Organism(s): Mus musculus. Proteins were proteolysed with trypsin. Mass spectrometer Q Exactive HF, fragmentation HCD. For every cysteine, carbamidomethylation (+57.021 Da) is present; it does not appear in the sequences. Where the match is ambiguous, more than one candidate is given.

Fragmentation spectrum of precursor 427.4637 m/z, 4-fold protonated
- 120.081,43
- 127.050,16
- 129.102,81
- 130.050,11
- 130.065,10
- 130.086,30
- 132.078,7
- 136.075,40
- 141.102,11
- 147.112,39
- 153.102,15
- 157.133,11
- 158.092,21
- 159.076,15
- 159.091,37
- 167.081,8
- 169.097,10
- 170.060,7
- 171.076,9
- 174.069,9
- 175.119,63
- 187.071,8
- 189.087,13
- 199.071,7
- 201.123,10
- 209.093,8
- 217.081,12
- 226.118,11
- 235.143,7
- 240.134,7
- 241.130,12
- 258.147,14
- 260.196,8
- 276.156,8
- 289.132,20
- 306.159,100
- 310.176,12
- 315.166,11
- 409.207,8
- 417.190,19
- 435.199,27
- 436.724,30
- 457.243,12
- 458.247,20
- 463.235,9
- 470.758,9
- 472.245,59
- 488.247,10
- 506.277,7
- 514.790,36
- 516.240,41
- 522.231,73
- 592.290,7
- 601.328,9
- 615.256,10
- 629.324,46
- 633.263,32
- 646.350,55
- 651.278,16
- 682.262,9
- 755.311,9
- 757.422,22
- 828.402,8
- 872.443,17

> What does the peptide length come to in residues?
A total of 14 residues.

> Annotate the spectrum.
y1: 175.119
y2: 306.159
y3: 435.199
y4: 522.231
y5: 651.278
b4: 516.240
b5: 629.324
b5^2: 315.166
b6: 757.422
b7: 872.443
b7^2: 436.724
b8^2: 472.245
y1-NH3: 158.092
y2-NH3: 289.132
y3-H2O: 417.190
y5-H2O: 633.263
b2-NH3: 241.130
b8-H2O^2: 463.235
a4: 488.247
a5: 601.328
internal DA-CO: 159.076
internal DA: 187.071
internal ES-CO: 189.087
internal ES-H2O: 199.071
internal ES: 217.081

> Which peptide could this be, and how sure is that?
- TREELKDALESEMR (confidence 0.99)

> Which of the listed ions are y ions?
y1, y2, y3, y4 and y5.

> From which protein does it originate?
DnaJ heat shock protein family (Hsp40) member C13 (Dnajc13, D4AFX7), residues 785 to 798.

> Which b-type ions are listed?
b4, b5, b6, b7 and b8.

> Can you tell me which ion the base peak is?
The peak at m/z 306.159 comes from y2, that is, the last 2 residues (MR), charge 1+.